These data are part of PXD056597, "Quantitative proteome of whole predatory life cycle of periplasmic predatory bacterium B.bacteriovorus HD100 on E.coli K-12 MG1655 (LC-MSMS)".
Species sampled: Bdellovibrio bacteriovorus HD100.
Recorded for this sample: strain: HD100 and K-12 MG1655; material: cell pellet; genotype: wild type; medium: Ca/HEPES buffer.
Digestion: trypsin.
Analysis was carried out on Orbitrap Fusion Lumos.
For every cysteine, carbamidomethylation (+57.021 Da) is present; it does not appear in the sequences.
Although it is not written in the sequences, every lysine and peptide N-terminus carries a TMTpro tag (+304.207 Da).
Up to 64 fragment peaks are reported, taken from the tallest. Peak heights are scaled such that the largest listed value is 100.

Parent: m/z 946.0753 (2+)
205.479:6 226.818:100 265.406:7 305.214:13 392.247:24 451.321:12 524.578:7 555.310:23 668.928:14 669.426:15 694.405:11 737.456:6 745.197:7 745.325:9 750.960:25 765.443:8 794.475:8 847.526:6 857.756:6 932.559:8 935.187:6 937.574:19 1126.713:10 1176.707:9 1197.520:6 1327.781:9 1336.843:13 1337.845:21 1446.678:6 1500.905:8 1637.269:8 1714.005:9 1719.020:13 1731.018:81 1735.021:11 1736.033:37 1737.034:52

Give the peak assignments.
451.321 -> y1 +K, 694.405 -> y3 +EN, 1126.713 -> y4 +K, 1336.843 -> y6 +PI, 668.928 -> y6++, 392.247 -> b1 +S, 555.310 -> b2 +Y, 765.443 -> b4 +PI, 737.456 -> a4, 937.574 -> parent-NH3++, 305.214 -> whole tag, 669.426 -> y6++ isotope, 1337.845 -> y6 isotope

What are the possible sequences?
1) SYPIKENK (0.98)